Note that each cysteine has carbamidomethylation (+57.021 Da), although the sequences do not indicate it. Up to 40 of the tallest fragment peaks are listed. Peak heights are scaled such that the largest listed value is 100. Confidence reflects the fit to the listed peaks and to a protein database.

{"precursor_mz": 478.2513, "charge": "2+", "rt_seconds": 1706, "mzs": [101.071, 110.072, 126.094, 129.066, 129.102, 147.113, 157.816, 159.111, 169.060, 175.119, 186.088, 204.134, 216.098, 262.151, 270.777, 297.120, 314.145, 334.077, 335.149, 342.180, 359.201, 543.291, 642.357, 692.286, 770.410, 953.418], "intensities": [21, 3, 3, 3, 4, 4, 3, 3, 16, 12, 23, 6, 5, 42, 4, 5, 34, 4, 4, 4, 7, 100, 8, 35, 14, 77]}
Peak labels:
y1: 175.119
y2: 262.151
y3: 359.201
y5: 543.291
y6: 642.357
y7: 770.410
b2: 186.088
b3: 314.145
y3-17: 342.180
b2-17: 169.060
b3-17: 297.120
immonium Q: 101.071
First choice: GQQVPSPSR
Est. probability: 99%
Elemental formula: C39H66N14O14
Precursor error: -0.3 ppm
Taxon: Drosophila melanogaster
Neutral mass: 954.488 Da

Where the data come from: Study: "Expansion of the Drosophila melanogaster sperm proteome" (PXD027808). The specimen is from Drosophila melanogaster. Conditions of this sample: strain: w1118; material: sperm from seminal vesicles; time: 7 days old; medium: cornmeal medium. The digesting enzyme was trypsin. MS/MS acquired on Q Exactive.